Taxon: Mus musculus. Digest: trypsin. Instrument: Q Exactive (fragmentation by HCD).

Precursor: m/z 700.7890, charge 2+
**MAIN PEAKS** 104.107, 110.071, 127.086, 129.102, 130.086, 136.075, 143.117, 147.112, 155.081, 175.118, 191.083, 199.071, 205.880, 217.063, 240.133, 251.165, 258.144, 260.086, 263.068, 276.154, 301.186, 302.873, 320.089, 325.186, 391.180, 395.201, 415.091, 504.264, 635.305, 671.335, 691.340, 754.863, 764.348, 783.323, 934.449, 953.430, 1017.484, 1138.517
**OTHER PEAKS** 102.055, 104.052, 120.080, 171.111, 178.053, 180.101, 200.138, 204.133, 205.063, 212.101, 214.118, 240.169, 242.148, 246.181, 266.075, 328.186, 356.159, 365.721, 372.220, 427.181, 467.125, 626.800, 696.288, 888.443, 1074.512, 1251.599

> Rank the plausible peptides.
M(ox)DGM(ox)GIEMIDEK (near certain)

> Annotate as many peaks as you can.
  263.068 b(2)
  934.449 y(8)
  276.154 y(2)
  764.348 y(6)
  391.180 y(3)
  320.089 b(3)
  258.144 y(2)-H2O
  129.102 y(1)-H2O
  147.112 y(1)
  635.305 y(5)
  130.086 y(1)-NH3
  504.264 y(4)
  199.071 b(2)-CH4SO
  1017.484 y(9)-CH4SO
  1138.517 y(10)
  102.055 imm. E
  467.125 b(4)
  104.052 imm. M
  1074.512 y(10)-CH4SO